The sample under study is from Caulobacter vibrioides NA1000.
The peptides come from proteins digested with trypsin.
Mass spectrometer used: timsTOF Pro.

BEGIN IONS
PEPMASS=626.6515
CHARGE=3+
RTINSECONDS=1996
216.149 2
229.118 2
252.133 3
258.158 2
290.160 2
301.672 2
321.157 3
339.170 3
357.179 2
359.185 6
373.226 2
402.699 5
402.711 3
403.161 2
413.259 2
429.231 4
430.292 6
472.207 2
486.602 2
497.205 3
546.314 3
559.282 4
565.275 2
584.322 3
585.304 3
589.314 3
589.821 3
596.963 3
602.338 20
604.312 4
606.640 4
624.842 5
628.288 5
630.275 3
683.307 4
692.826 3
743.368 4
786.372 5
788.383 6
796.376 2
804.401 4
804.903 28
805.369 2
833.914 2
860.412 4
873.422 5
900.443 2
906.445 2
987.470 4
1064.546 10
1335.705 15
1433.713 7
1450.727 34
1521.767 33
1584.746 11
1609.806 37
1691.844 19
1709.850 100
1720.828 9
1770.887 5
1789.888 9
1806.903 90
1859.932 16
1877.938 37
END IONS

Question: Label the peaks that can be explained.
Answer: 252.13: b(3)-18, 301.67: y(5)(2+), 339.17: b(4)-18, 357.18: b(4), 359.19: y(6)(2+), 402.70: y(7)(2+), 413.26: y(3)-17, 430.29: y(3), 472.21: internal PTSAD, 584.32: y(5)-18, 585.30: y(5)-17, 589.31: y(10)(2+), 589.82: y(10)(2+) M+1, 602.34: y(5), 624.84: y(11)(2+), 630.28: b(7), 683.31: b(8)-18, 786.37: y(7)-18, 796.38: b(9)-18, 804.40: y(7), 804.90: y(15)(2+), 900.44: y(8)-17, 1064.55: y(9), 1335.71: y(12), 1433.71: y(13)-17, 1450.73: y(13), 1521.77: y(14), 1691.84: y(16)-18, 1709.85: y(16), 1789.89: y(17)-17, 1806.90: y(17), 1877.94: parent

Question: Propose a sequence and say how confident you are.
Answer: {"APTSADSALFLSN(deam)GDVRR": "firm"}